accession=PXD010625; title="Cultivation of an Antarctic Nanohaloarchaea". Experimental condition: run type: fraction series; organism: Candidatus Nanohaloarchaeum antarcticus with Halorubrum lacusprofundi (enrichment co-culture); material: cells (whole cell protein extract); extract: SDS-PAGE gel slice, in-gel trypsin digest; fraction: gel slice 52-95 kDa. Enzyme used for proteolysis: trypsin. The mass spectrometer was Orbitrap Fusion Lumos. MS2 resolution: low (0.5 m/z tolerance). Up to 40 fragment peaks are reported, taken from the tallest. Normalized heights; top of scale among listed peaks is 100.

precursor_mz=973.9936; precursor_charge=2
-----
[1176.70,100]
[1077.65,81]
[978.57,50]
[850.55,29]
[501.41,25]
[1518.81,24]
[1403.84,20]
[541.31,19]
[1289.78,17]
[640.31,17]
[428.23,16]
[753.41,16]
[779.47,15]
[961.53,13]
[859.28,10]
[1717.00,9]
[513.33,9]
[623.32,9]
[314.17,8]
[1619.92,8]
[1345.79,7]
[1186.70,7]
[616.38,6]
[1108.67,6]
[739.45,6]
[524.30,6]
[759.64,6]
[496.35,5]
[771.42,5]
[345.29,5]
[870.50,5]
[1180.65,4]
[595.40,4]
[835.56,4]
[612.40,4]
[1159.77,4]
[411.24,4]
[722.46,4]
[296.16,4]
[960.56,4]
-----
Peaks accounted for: y(3) = 345.29 | y(5) = 501.41 | y(6) = 616.38 | y(7) = 779.47 | y(8) = 850.55 | y(9) = 978.57 | y(10) = 1077.65 | y(11) = 1176.70 | y(12) = 1289.78 | y(13) = 1403.84 | y(14) = 1518.81 | y(15) = 1619.92 | y(16) = 1717.00 | y(16) 2+ = 859.28 | b(7) = 771.42 | b(8) = 870.50 | y(9)-H2O = 960.56 | y(9)-NH3 = 961.53 | y(11)-NH3 = 1159.77 | b(4)-H2O = 411.24 | b(6)-H2O = 640.31 | b(7)-H2O = 753.41
Peptide candidates:
1. ETPTDNIVVQAYDGVLGR, 99%
Modifications: none
Calculated mass: 1945.9745 Da
Error: -1.0 ppm
Intensity explained: 79%
Cleavages seen: 13 of 17